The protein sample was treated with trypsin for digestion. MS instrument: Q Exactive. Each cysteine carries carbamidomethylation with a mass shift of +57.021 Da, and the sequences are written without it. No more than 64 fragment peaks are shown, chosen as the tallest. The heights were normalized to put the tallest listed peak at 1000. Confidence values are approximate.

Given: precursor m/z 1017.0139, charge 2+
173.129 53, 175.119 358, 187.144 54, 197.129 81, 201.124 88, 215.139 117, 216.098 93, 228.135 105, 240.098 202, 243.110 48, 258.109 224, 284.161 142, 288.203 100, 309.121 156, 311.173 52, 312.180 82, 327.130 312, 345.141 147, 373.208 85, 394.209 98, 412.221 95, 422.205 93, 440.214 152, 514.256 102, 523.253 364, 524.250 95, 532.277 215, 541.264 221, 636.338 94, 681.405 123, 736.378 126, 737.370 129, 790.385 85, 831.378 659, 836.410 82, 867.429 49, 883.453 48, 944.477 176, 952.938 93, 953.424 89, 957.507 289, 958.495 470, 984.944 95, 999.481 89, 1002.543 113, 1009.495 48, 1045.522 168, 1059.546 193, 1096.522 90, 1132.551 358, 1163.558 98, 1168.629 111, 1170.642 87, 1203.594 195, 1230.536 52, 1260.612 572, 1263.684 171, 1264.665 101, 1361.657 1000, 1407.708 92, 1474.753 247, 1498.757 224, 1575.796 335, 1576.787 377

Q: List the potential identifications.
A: EQSITITGASTLPSDEVER - 0.99

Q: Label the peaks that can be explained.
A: 173.129 int(SI-CO), 175.119 y1+, 187.144 int(IT-CO), 197.129 int(IT-H2O), 201.124 int(SI), 215.139 int(IT), 216.098 int(QS), 240.098 b2-H2O+, 258.109 b2+, 327.130 b3-H2O+, 345.141 b3+, 373.208 int(TITG), 440.214 b4-H2O+, 514.256 y4-H2O+, 532.277 y4+, 541.264 b5-H2O+, 831.378 y7+, 883.453 b9-H2O+, 944.477 y8+, 1045.522 y9+, 1132.551 y10+, 1203.594 y11+, 1260.612 y12+, 1361.657 y13+, 1474.753 y14+, 1575.796 y15+, 1576.787 y15+ 13C

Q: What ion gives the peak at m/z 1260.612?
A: m/z 1260.612 is identified as y12+, representing the last 12 residues (GASTLPSDEVER), charge 1+.

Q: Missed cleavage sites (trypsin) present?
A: None.

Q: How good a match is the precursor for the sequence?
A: Error in ppm: +8.5 (calculated m/z 1017.0053).

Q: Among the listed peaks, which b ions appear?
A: b2 and b3.